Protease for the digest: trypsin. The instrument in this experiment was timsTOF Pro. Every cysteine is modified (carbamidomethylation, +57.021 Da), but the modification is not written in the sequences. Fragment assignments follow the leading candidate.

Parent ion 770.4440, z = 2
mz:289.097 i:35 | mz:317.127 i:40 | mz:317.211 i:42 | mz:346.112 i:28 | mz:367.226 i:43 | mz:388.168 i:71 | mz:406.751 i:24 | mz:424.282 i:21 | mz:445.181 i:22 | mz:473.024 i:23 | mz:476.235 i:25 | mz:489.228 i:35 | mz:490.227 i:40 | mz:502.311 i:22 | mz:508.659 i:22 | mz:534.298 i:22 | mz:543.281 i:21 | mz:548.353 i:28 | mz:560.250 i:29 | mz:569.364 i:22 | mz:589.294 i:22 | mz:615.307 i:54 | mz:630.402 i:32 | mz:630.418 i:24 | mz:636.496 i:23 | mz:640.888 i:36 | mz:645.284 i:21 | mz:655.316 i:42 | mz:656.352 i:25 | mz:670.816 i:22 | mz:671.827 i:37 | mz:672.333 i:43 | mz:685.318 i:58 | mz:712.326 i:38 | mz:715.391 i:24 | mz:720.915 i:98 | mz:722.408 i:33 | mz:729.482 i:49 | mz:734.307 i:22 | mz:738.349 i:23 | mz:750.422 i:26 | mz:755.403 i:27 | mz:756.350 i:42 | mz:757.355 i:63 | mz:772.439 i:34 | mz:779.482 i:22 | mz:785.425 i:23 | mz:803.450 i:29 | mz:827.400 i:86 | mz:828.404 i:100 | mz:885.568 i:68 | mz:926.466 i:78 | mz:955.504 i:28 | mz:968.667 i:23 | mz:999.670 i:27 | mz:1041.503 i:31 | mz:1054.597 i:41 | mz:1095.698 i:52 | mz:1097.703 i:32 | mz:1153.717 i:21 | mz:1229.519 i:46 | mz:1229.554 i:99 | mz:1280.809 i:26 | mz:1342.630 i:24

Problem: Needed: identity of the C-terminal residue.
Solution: K (lysine).

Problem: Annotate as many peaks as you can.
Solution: 317.13 -> b3; 317.21 -> y3; 388.17 -> b4; 445.18 -> b5; 548.35 -> y11++; 630.42 -> y6; 640.89 -> y14++; 655.32 -> b7; 712.33 -> b8; 720.92 -> y15++; 729.48 -> y7; 885.57 -> y9; 1095.70 -> y11; 1280.81 -> y14

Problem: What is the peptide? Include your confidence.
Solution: VCGAGPIGVVSLLVAK - very strong

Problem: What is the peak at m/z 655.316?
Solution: m/z: 655.316 | Ion: b7 | Description: the first 7 residues (VCGAGPI), charge 1+

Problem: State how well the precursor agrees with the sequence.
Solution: The calculated m/z comes out at 770.4500, for an error of -7.8 ppm.

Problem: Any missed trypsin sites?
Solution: None were missed.

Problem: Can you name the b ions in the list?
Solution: b3, b4, b5, b7 and b8.